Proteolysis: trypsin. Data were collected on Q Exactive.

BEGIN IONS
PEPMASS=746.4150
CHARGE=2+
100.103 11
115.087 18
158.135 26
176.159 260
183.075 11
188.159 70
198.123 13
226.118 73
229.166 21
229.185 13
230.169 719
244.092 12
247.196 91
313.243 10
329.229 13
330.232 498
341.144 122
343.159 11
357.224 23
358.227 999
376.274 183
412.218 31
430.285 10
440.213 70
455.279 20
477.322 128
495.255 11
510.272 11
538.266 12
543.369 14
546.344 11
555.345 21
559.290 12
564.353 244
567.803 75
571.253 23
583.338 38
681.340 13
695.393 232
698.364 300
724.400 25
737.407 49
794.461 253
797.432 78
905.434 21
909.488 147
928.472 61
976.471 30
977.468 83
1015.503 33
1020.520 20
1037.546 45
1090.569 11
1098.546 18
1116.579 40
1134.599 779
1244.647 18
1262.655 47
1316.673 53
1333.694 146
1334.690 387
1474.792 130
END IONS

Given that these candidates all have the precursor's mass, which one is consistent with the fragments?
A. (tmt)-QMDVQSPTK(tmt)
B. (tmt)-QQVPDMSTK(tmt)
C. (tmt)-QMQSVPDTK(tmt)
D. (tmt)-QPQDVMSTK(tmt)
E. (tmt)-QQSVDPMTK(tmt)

D, namely (tmt)-QPQDVMSTK(tmt). b and y ions that find a matching peak: 6 for A, 10 for B, 6 for C, 16 for D and 6 for E.

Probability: 99%
Explained peaks: int. PQ-CO = 198.123, int. PQ = 226.118, intact tag = 230.169, int. QD = 244.092, a1 = 330.232, int. PQD = 341.144, int. QDV = 343.159, b1 = 358.227, y1 = 376.274, int. PQDV = 440.213, b2 = 455.279, y2 = 477.322, y7-H2O^2+ = 510.272, y3-H2O = 546.344, a3 = 555.345, y8-NH3^2+ = 559.290, y3 = 564.353, y8^2+ = 567.803, int. PQDVM = 571.253, b3 = 583.338, b4-NH3 = 681.340, y4 = 695.393, b4 = 698.364, parent-H2O^2+ = 737.407, y5 = 794.461, b5 = 797.432, y6 = 909.488, b6 = 928.472, b7 = 1015.503, y7-NH3 = 1020.520, y7 = 1037.546, b8-H2O = 1098.546, y8-H2O = 1116.579, y8 = 1134.599